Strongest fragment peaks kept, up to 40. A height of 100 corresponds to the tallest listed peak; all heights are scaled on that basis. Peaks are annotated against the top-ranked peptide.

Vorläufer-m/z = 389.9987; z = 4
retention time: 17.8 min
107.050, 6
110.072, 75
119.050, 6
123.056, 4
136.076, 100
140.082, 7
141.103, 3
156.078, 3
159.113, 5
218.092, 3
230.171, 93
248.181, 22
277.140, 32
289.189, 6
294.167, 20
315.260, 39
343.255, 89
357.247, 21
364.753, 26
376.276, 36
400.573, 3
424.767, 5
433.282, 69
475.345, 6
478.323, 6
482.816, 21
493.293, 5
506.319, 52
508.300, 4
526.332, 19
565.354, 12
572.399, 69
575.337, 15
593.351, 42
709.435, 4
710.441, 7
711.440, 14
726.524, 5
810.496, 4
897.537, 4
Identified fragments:
110.072	Imm-H
136.076	Imm-Y
230.171	whole tag
289.189	y_5+++
294.167	int. HR
315.260	a_1
343.255	b_1
364.753	y_4++
376.276	y_1
424.767	y_5-NH3++
433.282	y_5++
475.345	y_2
478.323	a_2
482.816	y_6++
493.293	b_6++
506.319	b_2
526.332	y_7++
565.354	a_3
572.399	y_3
575.337	b_3-H2O
593.351	b_3
Proposed sequence: [TMT6plex]-LYSVHRPVK[TMT6plex], near certain
PTMs: a TMT 6/10/11-plex tag on the N-terminus and a TMT 6/10/11-plex tag on K9 | Intensity explained: 84% | Organism: Homo sapiens

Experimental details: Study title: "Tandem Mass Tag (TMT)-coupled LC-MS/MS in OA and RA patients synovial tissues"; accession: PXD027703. The sample under study is from Homo sapiens. Sample conditions: run type: fraction series; material: synovial tissue; mixed groups: rheumatoid arthritis pools and osteoarthritis pools; extract: high pH reversed-phase peptide fraction. Proteolytic enzyme: trypsin. The instrument in this experiment was Q Exactive; ions were fragmented by HCD.